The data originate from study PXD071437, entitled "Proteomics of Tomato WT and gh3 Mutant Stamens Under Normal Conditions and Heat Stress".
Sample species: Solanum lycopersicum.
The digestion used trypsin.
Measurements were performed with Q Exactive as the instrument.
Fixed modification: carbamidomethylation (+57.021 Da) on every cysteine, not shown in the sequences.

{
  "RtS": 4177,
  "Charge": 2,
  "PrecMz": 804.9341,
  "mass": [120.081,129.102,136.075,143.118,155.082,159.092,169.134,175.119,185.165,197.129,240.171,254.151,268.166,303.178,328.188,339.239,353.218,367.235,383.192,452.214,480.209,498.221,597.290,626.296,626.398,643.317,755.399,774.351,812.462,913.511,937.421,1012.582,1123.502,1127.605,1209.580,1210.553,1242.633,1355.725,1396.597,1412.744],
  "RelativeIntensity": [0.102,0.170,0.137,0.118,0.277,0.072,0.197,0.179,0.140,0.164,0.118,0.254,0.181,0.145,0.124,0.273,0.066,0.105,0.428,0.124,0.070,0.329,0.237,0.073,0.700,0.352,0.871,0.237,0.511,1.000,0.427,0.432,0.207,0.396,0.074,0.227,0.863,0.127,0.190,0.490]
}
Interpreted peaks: 175.119 (y1), 303.178 (y2), 626.398 (y5), 812.462 (y7), 913.511 (y8), 1012.582 (y9), 1127.605 (y10), 1242.633 (y11), 1355.725 (y12), 1412.744 (y13), 755.399 (y14^2), 197.129 (b2), 254.151 (b3), 367.235 (b4), 597.290 (b6), 169.134 (a2), 339.239 (a4), 155.082 (int. PG), 268.166 (int. PGI), 383.192 (int. PGID), 498.221 (int. PGIDD)
First choice: VPGIDDVTGEPLIQR (very strong, 99%)
Molecular formula: C70H117N19O24; Matched intensity: 73%; Protein match: adenylate kinase (A0A3Q7FPB3); Stretches of unproven order: G9-E10, P11-I13